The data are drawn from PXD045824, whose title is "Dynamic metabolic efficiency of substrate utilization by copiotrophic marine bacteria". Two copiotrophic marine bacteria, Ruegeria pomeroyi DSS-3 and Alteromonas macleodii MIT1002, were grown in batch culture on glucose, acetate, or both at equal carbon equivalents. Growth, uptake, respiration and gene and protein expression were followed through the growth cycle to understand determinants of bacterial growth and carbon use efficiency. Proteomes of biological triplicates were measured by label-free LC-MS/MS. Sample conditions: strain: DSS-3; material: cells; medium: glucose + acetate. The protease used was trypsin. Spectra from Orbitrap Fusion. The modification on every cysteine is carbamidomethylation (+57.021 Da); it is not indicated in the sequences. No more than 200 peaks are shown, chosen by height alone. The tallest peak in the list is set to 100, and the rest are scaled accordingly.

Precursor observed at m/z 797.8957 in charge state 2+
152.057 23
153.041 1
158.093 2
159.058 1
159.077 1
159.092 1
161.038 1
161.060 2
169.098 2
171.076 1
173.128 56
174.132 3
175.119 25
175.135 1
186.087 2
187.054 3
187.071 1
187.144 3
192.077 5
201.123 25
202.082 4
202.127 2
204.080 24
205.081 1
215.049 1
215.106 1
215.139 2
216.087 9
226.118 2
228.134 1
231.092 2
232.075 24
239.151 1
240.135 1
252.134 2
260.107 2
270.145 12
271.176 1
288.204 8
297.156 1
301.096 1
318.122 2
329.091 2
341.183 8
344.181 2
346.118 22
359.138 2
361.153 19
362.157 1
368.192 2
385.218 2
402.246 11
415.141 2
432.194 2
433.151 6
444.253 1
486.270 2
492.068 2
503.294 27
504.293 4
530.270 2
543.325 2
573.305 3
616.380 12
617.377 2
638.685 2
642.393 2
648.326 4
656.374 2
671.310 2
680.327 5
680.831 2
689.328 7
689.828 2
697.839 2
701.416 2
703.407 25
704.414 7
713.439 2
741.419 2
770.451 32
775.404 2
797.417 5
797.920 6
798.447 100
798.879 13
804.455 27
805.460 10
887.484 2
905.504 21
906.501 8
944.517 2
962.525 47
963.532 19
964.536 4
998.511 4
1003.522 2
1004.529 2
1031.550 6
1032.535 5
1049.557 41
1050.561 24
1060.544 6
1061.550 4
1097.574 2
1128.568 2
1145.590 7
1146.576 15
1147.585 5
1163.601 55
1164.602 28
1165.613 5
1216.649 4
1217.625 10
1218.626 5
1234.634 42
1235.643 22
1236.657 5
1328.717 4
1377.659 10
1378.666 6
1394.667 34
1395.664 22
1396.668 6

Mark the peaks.
175.119	y1 +R
288.204	y2 +I
402.246	y3 +N
503.294	y4 +T
616.380	y5 +I
703.407	y6 +S
804.455	y7 +T
905.504	y8 +T
962.525	y9 +G
1049.557	y10 +S
1163.601	y11 +N
1234.634	y12 +A
1394.667	y13 +C
697.839	y13²⁺
201.123	b2 +TV
361.153	b3 +C
432.194	b4 +A
158.093	y1-NH3
271.176	y2-NH3
385.218	y3-NH3
486.270	y4-NH3
887.484	y8-H2O
444.253	y8-H2O²⁺
944.517	y9-H2O
1031.550	y10-H2O
1032.535	y10-NH3
1145.590	y11-H2O
1146.576	y11-NH3
573.305	y11-H2O²⁺
689.328	y13-NH3²⁺
173.128	a2
159.077	int. GT
186.087	int. AN
187.144	int. IT-CO
202.082	int. NS
204.080	int. CA-CO
215.139	int. IT
228.134	int. NI
232.075	int. CA
260.107	int. VC
346.118	int. CAN
433.151	int. CANS
174.132	a2 iso1
202.127	b2 iso1
205.081	int. CA-CO iso1
362.157	b3 iso1
504.293	y4 iso1
617.377	y5 iso1
689.828	y13-NH3²⁺ iso1
704.414	y6 iso1
805.460	y7 iso1
906.501	y8 iso1
963.532	y9 iso1
964.536	y9 iso2
1050.561	y10 iso1
1147.585	y11-NH3 iso1
1164.602	y11 iso1
1165.613	y11 iso2
1235.643	y12 iso1
1236.657	y12 iso2
1395.664	y13 iso1
1396.668	y13 iso2

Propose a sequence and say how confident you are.
TVCANSGTTSITNIR
P(correct): 99%

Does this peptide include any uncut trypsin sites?
Missed sites: 0.

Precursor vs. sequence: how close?
We calculate m/z 797.8963, so the error is -0.8 ppm.